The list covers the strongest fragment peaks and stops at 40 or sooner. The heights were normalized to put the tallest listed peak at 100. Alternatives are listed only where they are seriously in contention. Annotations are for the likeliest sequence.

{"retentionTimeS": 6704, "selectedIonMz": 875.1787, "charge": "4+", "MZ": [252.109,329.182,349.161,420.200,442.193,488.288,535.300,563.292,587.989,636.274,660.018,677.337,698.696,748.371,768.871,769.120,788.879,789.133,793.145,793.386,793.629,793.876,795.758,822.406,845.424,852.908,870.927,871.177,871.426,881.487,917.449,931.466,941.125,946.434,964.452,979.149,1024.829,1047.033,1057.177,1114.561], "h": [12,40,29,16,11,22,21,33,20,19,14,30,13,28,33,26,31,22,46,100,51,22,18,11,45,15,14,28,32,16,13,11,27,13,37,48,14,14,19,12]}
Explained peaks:
979.149 → y26(3+)
845.424 → y22(3+)
329.182 → b3
964.452 → b9
563.292 → b5
871.426 → prec-NH3(4+) 2nd isotope
677.337 → b6
349.161 → internal NPH
748.371 → b7
871.177 → prec-NH3(4+) isotope
941.125 → y25(3+)
488.288 → y4
535.300 → a5
587.989 → y15(3+)
1057.177 → y28(3+)
636.274 → internal PHNASE
881.487 → y15(2+)
420.200 → internal PHNA
870.927 → prec-NH3(4+)
1024.829 → y27(3+)
1047.033 → y18(2+)
660.018 → y17(3+)
917.449 → y24(3+)
946.434 → b9-H2O
252.109 → internal HN
442.193 → internal PTQD
Proposed peptides:
1. TLNPHNASEPTQDDTDYLSAERVALRDELAR, probability 90%
Mass error: +1.1 ppm; Matched intensity: 60%; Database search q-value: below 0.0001; Protein: Uncharacterized protein (LtaPh_1500700, A0A640KBX9); Protein's organism: Leishmania tarentolae; Observed mass: 3496.686 Da; Residues the ladder does not order: T1-N3, S8-E9, P10-D13, T15-D16, Y17-D27, E28-R31

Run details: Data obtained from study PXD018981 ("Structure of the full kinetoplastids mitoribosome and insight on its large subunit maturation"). The study covers Leishmania tarentolae and Trypanosoma cruzi cruzi. The digestion used trypsin. Fragmentation by HCD; spectra measured on Q Exactive.